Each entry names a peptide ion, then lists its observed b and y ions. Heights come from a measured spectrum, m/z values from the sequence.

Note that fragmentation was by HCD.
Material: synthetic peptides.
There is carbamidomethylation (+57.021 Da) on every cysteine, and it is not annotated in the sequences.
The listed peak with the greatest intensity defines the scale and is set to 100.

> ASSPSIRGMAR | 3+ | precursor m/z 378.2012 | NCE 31
159.076 13 b2
175.119 42 y1
246.156 3 y2
295.663 4 y5 2+
352.205 10 y6 2+
395.721 42 y7 2+
434.218 17 y4
444.248 100 y8 2+
479.742 5 b10 2+
487.764 94 y9 2+
531.280 93 y10 2+

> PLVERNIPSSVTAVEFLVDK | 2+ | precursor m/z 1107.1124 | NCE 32
147.113 30 y1
211.144 10 b2
262.140 70 y2
361.208 50 y3
474.292 50 y4
595.356 10 b5
621.361 50 y5
647.362 30 b12 2+
682.880 50 b13 2+
709.399 10 b6
732.414 50 b14 2+
750.403 40 y6
796.936 100 b15 2+
822.483 100 b7
849.472 10 y7
870.470 40 b16 2+
887.989 10 y16 2+
927.012 10 b17 2+
976.546 10 b18 2+
1021.556 10 y9
1034.060 20 b19 2+
1192.668 40 b11
1364.753 20 b13
1391.742 20 y13
1463.822 20 b14
1592.864 20 b15

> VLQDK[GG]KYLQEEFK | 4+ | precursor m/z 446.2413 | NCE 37
147.113 81 y1
213.160 17 b2
294.181 100 y2
423.224 23 y3
552.266 41 y4
680.325 22 y5
793.409 24 y6
956.472 26 y7
1084.567 13 y8

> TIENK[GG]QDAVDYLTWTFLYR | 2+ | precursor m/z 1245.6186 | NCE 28
175.119 16 y1
215.139 8 b2
338.182 26 y2
451.266 24 y3
458.225 7 b4
598.335 38 y4
699.382 64 y5
700.362 43 b5
828.421 29 b6
885.462 57 y6
943.448 24 b7
986.509 80 y7
1014.485 18 b8
1017.010 27 y15 2+
1074.031 40 y16 2+
1099.594 40 y8
1113.553 37 b9
1138.553 42 y17 2+
1228.580 22 b10
1262.657 49 y9
1377.684 100 y10
1391.644 13 b11
1476.752 38 y11
1504.728 16 b12
1547.789 40 y12
1605.776 7 b13
1662.816 52 y13
1791.855 16 b14

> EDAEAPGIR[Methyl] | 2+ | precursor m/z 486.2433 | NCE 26
189.135 4 y1
228.650 9 y4 2+
245.077 11 b2
264.169 2 y5 2+
316.114 7 b3
359.240 4 y3
421.722 1 y8 2+
445.157 3 b4
456.293 100 y4
516.194 2 b5
527.330 48 y5
656.373 18 y6
727.410 17 y7
842.437 2 y8

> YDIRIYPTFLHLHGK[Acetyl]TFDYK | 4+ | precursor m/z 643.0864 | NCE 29
147.113 19 y1
274.645 5 b4 2+
279.098 9 b2
310.176 100 y2
331.187 4 b5 2+
412.719 7 b6 2+
425.203 4 y3
429.888 2 y10 3+
450.727 1 y7 2+
461.245 7 b7 2+
467.582 2 y11 3+
511.769 3 b8 2+
516.605 3 y12 3+
519.256 6 y8 2+
548.283 14 b4
572.271 4 y4
575.798 8 y9 2+
576.307 8 b14 3+
582.638 17 y14 3+
585.303 1 b9 2+
633.009 6 b15 3+
636.993 2 y15 3+
644.328 33 y10 2+
661.367 55 b5
666.691 5 b16 3+
673.319 8 y5
700.870 29 y11 2+
710.375 7 b11 2+
726.721 2 y17 3+
754.057 35 b18 3+
764.416 20 y18 3+
766.917 5 b12 2+
774.404 43 y12 2+
802.758 29 y19 3+
824.430 54 b6
824.928 31 y13 2+
835.446 4 b13 2+
863.957 3 b14 2+
873.454 57 y14 2+
900.446 16 y7
949.010 6 b15 2+
954.986 3 y15 2+
999.533 2 b16 2+
1022.531 11 b8
1037.505 20 y8
1130.581 6 b18 2+
1150.589 8 y9
1169.599 6 b9
1282.683 2 b10
1287.648 2 y10

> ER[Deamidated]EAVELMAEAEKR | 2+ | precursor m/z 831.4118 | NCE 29
175.119 12 y1
287.135 13 b2
303.214 14 y2
416.178 13 b3
432.257 7 y3
487.215 10 b4
503.294 15 y4
586.283 3 b5
588.308 3 y10 2+
623.827 11 y11 2+
632.336 13 y5
688.348 27 y12 2+
703.373 35 y6
715.326 3 b6
766.891 4 y13 2+
834.414 65 y7
947.498 62 y8
1076.541 100 y9
1175.609 46 y10
1246.646 37 y11
1375.689 40 y12

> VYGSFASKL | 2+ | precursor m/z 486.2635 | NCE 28
132.102 2 y1
260.197 11 y2
263.139 29 b2
320.160 6 b3
347.229 13 y3
407.193 1 b4
418.266 10 y4
436.729 6 y8 2+
565.334 9 y5
652.366 9 y6
709.388 100 y7
872.451 37 y8

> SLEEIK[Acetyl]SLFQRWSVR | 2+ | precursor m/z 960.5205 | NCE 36
175.119 100 y1
201.123 99 b2
274.187 9 y2
330.166 75 b3
361.219 17 y3
459.209 84 b4
547.299 48 y4
572.293 14 b5
674.878 13 y10 2+
731.420 57 y11 2+
795.941 55 y12 2+
860.462 11 y13 2+
917.005 14 y14 2+
1348.748 28 y10
1373.742 13 b11

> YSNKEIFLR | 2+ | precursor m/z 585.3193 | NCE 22
175.119 24 y1
251.103 16 b2
288.203 8 y2
435.271 28 y3
460.272 94 y7 2+
493.241 23 b4
503.788 97 y8 2+
548.355 44 y4
622.283 25 b5
677.398 100 y5
735.367 21 b6
805.493 42 y6
882.436 7 b7
919.536 28 y7
995.520 24 b8
1006.568 12 y8

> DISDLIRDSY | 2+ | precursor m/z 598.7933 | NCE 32
182.081 35 y1
229.118 26 b2
316.150 10 b3
431.177 6 b4
540.241 19 y4
653.325 22 y5
766.409 29 y6
881.436 23 y7
968.468 100 y8
1015.505 5 b9

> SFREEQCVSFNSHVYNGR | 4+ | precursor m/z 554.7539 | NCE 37
175.119 10 y1
232.140 10 y2
235.108 26 b2
325.151 8 b5 2+
346.183 20 y3
373.191 33 y6 2+
389.180 18 b6 2+
391.209 15 b3
416.707 19 y7 2+
469.195 8 b7 2+
473.728 31 y8 2+
509.247 100 y4
520.251 13 b4
547.262 28 y9 2+
590.778 78 y10 2+
608.315 91 y5
640.313 14 y11 2+
649.294 56 b5
661.303 3 y16 3+
662.292 3 b16 3+
720.328 4 y12 2+
745.374 43 y6
777.353 51 b6
832.406 33 y7
937.383 18 b7
946.449 29 y8
1036.452 2 b8
1093.517 7 y9
1180.549 11 y10